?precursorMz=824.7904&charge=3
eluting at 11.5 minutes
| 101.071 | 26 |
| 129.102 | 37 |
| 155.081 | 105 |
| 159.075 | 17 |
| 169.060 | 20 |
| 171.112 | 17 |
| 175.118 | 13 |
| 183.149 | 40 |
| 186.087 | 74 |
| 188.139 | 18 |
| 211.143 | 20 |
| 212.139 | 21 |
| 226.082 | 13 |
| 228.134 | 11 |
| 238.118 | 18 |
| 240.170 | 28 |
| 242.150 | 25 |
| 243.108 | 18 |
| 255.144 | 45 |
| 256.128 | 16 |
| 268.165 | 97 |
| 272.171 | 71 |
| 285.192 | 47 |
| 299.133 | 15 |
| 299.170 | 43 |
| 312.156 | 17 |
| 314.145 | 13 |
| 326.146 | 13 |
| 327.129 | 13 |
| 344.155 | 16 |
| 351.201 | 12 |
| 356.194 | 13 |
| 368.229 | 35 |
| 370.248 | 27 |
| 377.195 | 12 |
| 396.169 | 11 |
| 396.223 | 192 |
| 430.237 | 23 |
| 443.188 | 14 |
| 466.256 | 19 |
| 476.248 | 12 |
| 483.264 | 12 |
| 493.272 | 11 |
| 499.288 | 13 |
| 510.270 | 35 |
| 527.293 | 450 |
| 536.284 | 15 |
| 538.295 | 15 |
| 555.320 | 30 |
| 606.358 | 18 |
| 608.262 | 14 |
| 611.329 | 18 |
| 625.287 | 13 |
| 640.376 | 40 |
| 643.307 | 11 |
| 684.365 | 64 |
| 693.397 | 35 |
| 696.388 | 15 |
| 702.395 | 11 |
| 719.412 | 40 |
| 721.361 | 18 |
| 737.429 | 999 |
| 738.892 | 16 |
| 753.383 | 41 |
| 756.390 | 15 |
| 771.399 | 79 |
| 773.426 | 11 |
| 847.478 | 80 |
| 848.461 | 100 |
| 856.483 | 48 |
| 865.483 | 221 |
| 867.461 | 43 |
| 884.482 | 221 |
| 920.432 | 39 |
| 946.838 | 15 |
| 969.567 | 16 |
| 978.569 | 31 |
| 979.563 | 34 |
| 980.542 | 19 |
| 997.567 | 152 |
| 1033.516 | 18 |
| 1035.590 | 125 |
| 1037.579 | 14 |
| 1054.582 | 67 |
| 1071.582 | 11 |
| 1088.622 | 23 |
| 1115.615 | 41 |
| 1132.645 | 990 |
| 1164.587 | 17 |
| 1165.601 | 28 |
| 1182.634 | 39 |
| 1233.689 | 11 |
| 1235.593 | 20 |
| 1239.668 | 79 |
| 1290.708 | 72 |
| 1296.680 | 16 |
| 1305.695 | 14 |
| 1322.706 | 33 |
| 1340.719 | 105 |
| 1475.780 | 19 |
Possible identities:
  KLQGQESILGQGTPGLQPLPGTPR: 0.99
Modifications: none; Elemental formula: C108H182N32O34; Calculated mass: 2471.3496 Da; Error: -0.1 ppm; Bonds covered: 19 of 23; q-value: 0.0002; Precursor neutral mass: 2471.349 Da; Stretches of unproven order: K1-Q3, G4-Q5, G21-T22
Matched peaks:
- immonium Q, 101.071
- internal PG, 155.081
- internal GT, 159.075
- internal LG, 171.112
- y1+, 175.118
- internal PL-CO, 183.149
- internal QG, 186.087
- internal PL, 211.143
- internal GTP-H2O, 238.118
- internal LQ, 242.150
- internal GQG, 243.108
- y2-NH3+, 255.144
- internal GTP, 256.128
- internal PGL, 268.165
- y2+, 272.171
- internal LQG, 299.170
- internal QGQ, 314.145
- internal GQGT, 344.155
- y3-NH3+, 356.194
- b3+, 370.248
- b7-H2O++, 377.195
- internal PGLQ, 396.223
- y4+, 430.237
- internal QGQE, 443.188
- internal PGLQP, 493.272
- b9++, 499.288
- y5-NH3+, 510.270
- y5+, 527.293
- b5-NH3+, 538.295
- b5+, 555.320
- internal PGLQPL, 606.358
- b12-H2O++, 611.329
- y6+, 640.376
- b6+, 684.365
- y7-H2O+, 719.412
- y7+, 737.429
- b15-H2O++, 738.892
- b7-H2O+, 753.383
- b7+, 771.399
- y8-H2O+, 847.478
- y8-NH3+, 848.461
- a8+, 856.483
- y8+, 865.483
- b8-NH3+, 867.461
- b8+, 884.482
- a9+, 969.567
- y9+, 978.569
- b9-H2O+, 979.563
- b9-NH3+, 980.542
- b9+, 997.567
- y10+, 1035.590
- b10+, 1054.582
- y11-NH3+, 1115.615
- y11+, 1132.645
- b11-NH3+, 1165.601
- b11+, 1182.634
- y12+, 1233.689
- b12+, 1239.668
- y13+, 1290.708
- b13-H2O+, 1322.706
- b13+, 1340.719
- y15+, 1475.780

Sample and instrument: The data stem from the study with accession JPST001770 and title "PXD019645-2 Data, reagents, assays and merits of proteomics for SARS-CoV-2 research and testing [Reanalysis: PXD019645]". enzyme=trypsin. Run on Orbitrap Fusion Lumos.